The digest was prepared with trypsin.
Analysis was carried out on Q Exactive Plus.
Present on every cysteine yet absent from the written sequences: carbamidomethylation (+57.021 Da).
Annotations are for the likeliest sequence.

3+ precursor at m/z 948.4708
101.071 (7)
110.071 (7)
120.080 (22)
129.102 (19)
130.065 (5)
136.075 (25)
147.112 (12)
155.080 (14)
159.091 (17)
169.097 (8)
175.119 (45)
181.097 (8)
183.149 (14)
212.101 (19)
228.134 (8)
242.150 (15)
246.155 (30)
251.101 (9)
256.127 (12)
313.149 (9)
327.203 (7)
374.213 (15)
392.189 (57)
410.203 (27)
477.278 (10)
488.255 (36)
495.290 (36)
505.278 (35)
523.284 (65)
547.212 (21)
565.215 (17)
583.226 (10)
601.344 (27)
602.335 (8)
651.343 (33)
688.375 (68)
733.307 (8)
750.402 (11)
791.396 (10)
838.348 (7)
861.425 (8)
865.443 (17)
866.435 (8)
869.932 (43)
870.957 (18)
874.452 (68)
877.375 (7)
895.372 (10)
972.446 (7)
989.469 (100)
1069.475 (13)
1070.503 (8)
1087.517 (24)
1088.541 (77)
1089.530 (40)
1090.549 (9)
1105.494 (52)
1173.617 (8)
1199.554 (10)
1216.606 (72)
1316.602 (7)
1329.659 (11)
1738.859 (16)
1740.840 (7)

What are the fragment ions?
immonium Q (101.071) | immonium Y (136.075) | internal-GP (155.080) | immonium W (159.091) | internal-PA (169.097) | y1 (175.119) | internal-PGG (212.101) | internal-QV (228.134) | internal-IQ (242.150) | y2 (246.155) | b2 (251.101) | internal-PAS (256.127) | internal-PASG (313.149) | y3 (374.213) | internal-PASGP (410.203) | y4 (488.255) | internal-PASGPI (523.284) | b6-H2O (565.215) | b6 (583.226) | y5 (601.344) | y6 (688.375) | b8-H2O (733.307) | b9 (838.348) | y16-NH3^2+ (861.425) | y16^2+ (869.932) | y7 (874.452) | b10-H2O (877.375) | b10 (895.372) | y8-NH3 (972.446) | y8 (989.469) | b12-H2O (1087.517) | y9 (1088.541) | b12 (1105.494) | y10-NH3 (1199.554) | y10 (1216.606) | b15 (1316.602) | y11 (1329.659) | y16 (1738.859)

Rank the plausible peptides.
YSGSSTPASGPIPGGPTIQVDWSLNQAR
Estimated confidence: firm

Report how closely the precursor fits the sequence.
Theoretical m/z 948.4701; mass error +0.7 ppm.

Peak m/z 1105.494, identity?
m/z 1105.494 is identified as b12, representing the first 12 residues (YSGSSTPASGPI), charge 1+.